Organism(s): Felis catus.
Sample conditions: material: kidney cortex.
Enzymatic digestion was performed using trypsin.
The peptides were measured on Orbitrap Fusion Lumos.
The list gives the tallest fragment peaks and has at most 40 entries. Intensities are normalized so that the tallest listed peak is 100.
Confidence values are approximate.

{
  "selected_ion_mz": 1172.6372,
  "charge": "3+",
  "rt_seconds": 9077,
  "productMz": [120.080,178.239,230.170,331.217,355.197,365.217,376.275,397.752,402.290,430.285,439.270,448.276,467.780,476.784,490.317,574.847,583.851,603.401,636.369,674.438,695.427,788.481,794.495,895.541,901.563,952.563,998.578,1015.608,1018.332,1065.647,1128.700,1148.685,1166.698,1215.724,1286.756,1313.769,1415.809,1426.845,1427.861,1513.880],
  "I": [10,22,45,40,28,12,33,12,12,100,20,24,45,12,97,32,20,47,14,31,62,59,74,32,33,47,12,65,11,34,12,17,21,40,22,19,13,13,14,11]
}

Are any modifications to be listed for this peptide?
Yes. To be listed: a TMT 6/10/11-plex tag on the N-terminus and a TMT 6/10/11-plex tag on K30.

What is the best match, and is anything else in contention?
1. (tmt)-TVPPAVTGITFLSGGQSEEEASINLNAINK(tmt) | secure, 99%

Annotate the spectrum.
imm(F) = 120.080; intact tag = 230.170; b1 = 331.217; int(VPPA) = 365.217; y1 = 376.275; a2 = 402.290; b2 = 430.285; y2 = 490.317; y3 = 603.401; y4 = 674.438; b5 = 695.427; y5 = 788.481; b6 = 794.495; b7 = 895.541; y6 = 901.563; b8 = 952.563; y7-NH3 = 998.578; y7 = 1015.608; b9 = 1065.647; y8 = 1128.700; b10-H2O = 1148.685; b10 = 1166.698; y9 = 1215.724; y10 = 1286.756; b11 = 1313.769; y11 = 1415.809; b12 = 1426.845; b12 isotope = 1427.861; b13 = 1513.880

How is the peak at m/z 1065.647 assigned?
The peak at m/z 1065.647 belongs to b9, i.e. the first 9 residues (TVPPAVTGI), charge 1+.